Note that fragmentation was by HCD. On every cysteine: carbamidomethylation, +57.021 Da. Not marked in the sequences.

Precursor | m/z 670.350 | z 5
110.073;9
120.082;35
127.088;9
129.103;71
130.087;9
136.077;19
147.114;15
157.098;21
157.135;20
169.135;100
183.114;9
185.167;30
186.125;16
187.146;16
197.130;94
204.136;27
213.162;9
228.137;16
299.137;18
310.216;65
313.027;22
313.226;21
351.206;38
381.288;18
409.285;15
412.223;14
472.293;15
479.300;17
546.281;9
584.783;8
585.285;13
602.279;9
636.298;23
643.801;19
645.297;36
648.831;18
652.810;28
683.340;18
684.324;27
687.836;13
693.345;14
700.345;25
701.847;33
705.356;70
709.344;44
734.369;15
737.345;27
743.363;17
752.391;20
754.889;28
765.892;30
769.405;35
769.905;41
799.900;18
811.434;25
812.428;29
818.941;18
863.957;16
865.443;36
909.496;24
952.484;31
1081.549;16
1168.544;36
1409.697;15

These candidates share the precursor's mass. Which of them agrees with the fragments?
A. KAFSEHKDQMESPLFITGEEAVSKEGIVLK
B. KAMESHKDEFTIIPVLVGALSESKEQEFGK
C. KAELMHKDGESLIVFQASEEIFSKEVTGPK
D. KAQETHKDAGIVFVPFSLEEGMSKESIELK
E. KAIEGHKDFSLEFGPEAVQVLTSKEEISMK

The answer is B. The number of matched b and y ions is 2 for A, 18 for B, 3 for C, 3 for D and 2 for E.

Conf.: high, 90%
Peak labels:
immonium H: 110.073
immonium F: 120.082
y1-H2O: 129.103
y1-NH3: 130.087
y1: 147.114
b2-NH3: 183.114
y2-H2O: 186.125
y2: 204.136
VGA internal: 228.137
IPV internal: 310.216
y3: 351.206
PVLV internal: 409.285
y10 2+: 584.783
b10 2+: 602.279
b11-H2O 2+: 643.801
b11 2+: 652.810
b6: 684.324
b12-H2O 2+: 700.345
y13 2+: 705.356
b12 2+: 709.344
y6: 737.345
y14 2+: 754.889
b13 2+: 765.892
y15 2+: 811.434
b15 2+: 863.957
y7: 865.443
y17 2+: 909.496
y8: 952.484
y13: 1409.697